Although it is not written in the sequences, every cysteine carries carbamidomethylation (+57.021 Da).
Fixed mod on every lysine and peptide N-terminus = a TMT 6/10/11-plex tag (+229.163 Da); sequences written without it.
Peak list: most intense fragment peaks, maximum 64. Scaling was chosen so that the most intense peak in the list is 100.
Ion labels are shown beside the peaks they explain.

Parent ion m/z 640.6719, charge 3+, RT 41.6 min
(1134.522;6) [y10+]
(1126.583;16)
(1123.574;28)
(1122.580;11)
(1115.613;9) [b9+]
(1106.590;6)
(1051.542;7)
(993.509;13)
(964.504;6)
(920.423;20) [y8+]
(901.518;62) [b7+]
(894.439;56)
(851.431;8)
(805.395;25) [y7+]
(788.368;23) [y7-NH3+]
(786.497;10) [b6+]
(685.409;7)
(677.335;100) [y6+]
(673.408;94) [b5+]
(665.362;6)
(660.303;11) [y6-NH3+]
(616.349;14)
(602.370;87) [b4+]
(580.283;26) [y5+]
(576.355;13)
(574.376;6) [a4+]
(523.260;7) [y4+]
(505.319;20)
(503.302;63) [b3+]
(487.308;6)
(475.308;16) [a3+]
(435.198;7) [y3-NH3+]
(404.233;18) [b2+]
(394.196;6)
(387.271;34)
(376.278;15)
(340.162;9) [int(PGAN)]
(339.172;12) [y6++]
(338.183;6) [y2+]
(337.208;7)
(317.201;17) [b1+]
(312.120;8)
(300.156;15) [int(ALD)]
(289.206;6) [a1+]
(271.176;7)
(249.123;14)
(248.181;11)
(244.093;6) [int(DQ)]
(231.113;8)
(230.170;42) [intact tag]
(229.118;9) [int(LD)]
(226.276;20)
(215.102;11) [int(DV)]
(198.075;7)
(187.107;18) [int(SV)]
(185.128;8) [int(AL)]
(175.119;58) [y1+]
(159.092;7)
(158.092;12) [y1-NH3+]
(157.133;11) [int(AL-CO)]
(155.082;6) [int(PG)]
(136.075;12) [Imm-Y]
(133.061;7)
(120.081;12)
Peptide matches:
1. SSVVALDVDQPGANYR [confident, 99%]
Modified residues: only the fixed ones; Mass error: -0.7 ppm; Backbone bonds with an ion: 14 of 15; Protein match: Zinc finger protein 217 (ZNF217, O75362); Location: 922-937; Organism: Homo sapiens; Neutral mass: 1918.994 Da

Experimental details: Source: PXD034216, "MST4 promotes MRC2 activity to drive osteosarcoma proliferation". Biological source: Homo sapiens. Experimental condition: strain: SaOS-2; material: osteosarcoma cells; tmt mix: MST4 overexpression and empty vector control, three replicates each. Digestion was done with trypsin. Fragment spectra were generated by HCD and measured on Orbitrap Fusion.